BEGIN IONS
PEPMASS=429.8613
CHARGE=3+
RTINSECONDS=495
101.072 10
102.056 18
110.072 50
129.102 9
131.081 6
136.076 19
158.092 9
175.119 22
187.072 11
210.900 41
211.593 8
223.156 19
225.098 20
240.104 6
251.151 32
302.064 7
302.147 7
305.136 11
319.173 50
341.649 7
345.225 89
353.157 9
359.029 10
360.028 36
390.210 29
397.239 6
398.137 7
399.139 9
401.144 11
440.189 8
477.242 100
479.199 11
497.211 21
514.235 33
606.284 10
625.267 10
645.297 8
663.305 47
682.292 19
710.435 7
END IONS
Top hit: HSQSGQGESAGSR (confident, 99%)
PTMs: none
Calculated mass: 1286.5600 Da
Intensity explained: 58%
Order not fixed by the main ion series: H1-S2, G11-S12
Peak identities: y5 at 477.242; y3 at 319.173; imm(H) at 110.072; y7 at 663.305; y4 at 390.210; y1 at 175.119; b5 at 497.211; b2 at 225.098; b7 at 682.292; imm(E) at 102.056; internal GE at 187.072; b5-H2O at 479.199; y6 at 606.284; imm(Q) at 101.072; b6 at 625.267; y1-NH3 at 158.092; b3 at 353.157; b4 at 440.189; b4-H2O++ at 211.593; y7-H2O at 645.297; y3-NH3 at 302.147; b7++ at 341.649; b5-H2O++ at 240.104

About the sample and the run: Sample organism: Homo sapiens. Sample details: material: stimulated saliva; extract: LysC and trypsin digest; method: nano-LC C18 reversed phase, Q Exactive HF, top12 DDA HCD. The proteins underwent trypsin digestion. MS/MS fragmentation: HCD.